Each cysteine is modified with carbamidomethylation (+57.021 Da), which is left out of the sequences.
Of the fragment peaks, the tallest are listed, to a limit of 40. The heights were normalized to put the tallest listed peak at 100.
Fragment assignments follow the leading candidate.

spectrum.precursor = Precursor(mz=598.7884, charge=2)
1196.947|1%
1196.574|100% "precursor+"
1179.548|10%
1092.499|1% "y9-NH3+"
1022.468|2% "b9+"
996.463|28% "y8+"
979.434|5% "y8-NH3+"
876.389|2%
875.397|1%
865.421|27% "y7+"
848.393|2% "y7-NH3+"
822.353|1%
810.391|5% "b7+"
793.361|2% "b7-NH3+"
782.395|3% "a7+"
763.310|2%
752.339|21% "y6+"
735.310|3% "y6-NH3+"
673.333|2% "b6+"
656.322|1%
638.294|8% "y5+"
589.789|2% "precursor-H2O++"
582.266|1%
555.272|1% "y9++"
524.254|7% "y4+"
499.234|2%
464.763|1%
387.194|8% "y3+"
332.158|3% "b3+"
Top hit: SLMLNNHPDR (very strong, 99%)
Mods: none; Monoisotopic mass: 1195.5768 Da; Precursor error: -12.1 ppm; Bond coverage: 8 of 9; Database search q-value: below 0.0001; Protein's organism: Periconia digitata

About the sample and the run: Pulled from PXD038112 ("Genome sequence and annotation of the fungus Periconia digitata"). Organism(s): Periconia digitata. Sample details: strain: Y3 (CNCM I-4278); material: mycelium. Proteolysis: trypsin. Measured on timsTOF Pro.